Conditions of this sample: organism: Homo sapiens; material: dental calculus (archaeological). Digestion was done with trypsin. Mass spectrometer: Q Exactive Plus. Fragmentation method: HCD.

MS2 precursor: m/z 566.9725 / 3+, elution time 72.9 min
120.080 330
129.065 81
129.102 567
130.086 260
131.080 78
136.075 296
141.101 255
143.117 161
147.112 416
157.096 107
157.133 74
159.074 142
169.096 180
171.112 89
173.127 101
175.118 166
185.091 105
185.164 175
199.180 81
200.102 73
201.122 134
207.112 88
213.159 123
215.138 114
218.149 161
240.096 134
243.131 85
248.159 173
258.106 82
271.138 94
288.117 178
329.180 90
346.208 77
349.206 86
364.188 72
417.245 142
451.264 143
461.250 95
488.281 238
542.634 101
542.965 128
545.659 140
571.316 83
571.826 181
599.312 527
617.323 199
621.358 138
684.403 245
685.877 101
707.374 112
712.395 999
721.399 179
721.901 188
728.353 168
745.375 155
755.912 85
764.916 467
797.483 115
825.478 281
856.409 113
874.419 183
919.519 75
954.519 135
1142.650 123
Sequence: EREIAIIEQEAAQAK (confidence 99%)
Mods: none
Calculated mass: 1697.8948 Da
Precursor mass error: +0.5 ppm
Cleavages seen: 11 of 14
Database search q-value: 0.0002
Order taken from the database: E1-R2, E3-A5
Peak annotations: y1-H2O = 129.102, y1-NH3 = 130.086, y1 = 147.112, y2-NH3 = 201.122, y2 = 218.149, int(AAQ) = 271.138, y3-NH3 = 329.180, y3 = 346.208, y7-H2O++ = 364.188, y4 = 417.245, y5 = 488.281, a5 = 571.316, b5 = 599.312, y6 = 617.323, a6 = 684.403, y13++ = 707.374, b6 = 712.395, y7-NH3 = 728.353, y7 = 745.375, a7 = 797.483, b7 = 825.478, y8-H2O = 856.409, y8 = 874.419, b8 = 954.519